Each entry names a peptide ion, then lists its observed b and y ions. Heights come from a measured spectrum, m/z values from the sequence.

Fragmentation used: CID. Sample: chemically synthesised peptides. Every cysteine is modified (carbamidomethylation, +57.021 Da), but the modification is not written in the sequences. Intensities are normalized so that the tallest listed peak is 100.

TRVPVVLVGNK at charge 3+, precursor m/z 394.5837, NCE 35
[129.58, 19] [b(2) 2+] [131.08, 2] [y(2) 2+] [147.11, 11] [y(1)] [159.59, 1] [y(3) 2+] [209.13, 7] [y(4) 2+] [227.64, 6] [b(4) 2+]
[258.16, 2] [b(2)] [261.16, 7] [y(2)] [265.67, 40] [y(5) 2+] [277.18, 7] [b(5) 2+] [315.20, 23] [y(6) 2+] [318.18, 57] [y(3)]
[326.71, 33] [b(6) 2+] [357.22, 9] [b(3)] [364.74, 2] [y(7) 2+] [383.25, 96] [b(7) 2+] [413.26, 3] [y(8) 2+] [417.25, 51] [y(4)]
[432.79, 76] [b(8) 2+] [454.28, 44] [b(4)] [461.30, 11] [b(9) 2+] [462.80, 100] [y(9) 2+] [518.32, 13] [b(10) 2+] [530.33, 35] [y(5)]
[540.85, 3] [y(10) 2+] [553.35, 33] [b(5)] [629.40, 8] [y(6)] [652.41, 20] [b(6)] [765.50, 9] [b(7)]

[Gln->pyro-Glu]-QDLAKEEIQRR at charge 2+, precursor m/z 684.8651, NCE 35
[340.15, 5] [b(3)] [351.21, 2] [y(5) 2+] [399.19, 2] [b(7) 2+] [411.19, 32] [b(4)] [415.73, 3] [y(6) 2+] [479.78, 2] [y(7) 2+]
[515.29, 6] [y(8) 2+] [539.28, 2] [b(5)] [572.36, 100] [y(4)] [597.81, 2] [b(10) 2+] [668.33, 11] [b(6)] [701.41, 5] [y(5)]
[797.37, 4] [b(7)] [830.45, 2] [y(6)] [910.45, 1] [b(8)] [1194.61, 10] [b(10)]